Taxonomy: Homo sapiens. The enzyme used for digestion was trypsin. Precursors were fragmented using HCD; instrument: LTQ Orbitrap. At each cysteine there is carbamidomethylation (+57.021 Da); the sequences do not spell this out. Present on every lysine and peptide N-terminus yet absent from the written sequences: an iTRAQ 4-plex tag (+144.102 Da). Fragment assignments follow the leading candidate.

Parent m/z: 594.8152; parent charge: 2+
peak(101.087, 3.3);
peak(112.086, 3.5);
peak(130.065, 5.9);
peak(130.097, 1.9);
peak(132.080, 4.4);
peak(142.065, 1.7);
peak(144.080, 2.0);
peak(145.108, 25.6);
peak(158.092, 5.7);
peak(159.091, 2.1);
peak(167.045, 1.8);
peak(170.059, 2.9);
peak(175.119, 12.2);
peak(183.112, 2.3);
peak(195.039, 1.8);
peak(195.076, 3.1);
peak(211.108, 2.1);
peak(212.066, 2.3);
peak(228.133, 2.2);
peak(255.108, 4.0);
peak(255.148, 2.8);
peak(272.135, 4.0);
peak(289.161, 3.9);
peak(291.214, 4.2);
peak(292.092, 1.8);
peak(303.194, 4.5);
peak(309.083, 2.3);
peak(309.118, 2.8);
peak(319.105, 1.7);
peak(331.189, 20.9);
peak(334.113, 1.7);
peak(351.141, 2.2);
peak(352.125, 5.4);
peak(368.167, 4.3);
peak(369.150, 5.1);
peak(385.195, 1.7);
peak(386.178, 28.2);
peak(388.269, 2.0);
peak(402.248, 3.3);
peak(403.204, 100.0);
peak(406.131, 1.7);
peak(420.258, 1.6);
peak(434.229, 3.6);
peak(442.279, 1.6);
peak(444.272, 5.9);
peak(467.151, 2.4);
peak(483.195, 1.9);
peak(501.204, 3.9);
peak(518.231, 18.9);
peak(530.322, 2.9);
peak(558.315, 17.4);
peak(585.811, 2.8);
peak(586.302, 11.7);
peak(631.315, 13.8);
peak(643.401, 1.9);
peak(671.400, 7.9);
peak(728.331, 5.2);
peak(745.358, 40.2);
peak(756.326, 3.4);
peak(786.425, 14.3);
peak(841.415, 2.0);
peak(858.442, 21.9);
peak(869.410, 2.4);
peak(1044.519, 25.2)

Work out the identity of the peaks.
403.20 -> y3, 745.36 -> y6, 386.18 -> y3-NH3, 145.11 -> tag ion, 858.44 -> y7, 331.19 -> b1, 518.23 -> y4, 558.32 -> b3, 786.43 -> b5, 631.32 -> y5, 175.12 -> y1, 586.30 -> precursor-NH3²⁺, 671.40 -> b4, 444.27 -> b2, 158.09 -> y1-NH3, 728.33 -> y6-NH3, 303.19 -> a1, 272.14 -> y2-NH3, 501.20 -> y4-NH3, 289.16 -> y2, 112.09 -> immonium R-NH3, 530.32 -> a3, 585.81 -> precursor-H2O²⁺, 228.13 -> int IN, 159.09 -> immonium W, 841.42 -> y7-NH3, 643.40 -> a4, 385.20 -> y3-H2O

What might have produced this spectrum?
WINLDNNR
Probability: 0.99

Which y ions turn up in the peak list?
y1, y2, y3, y4, y5, y6 and y7.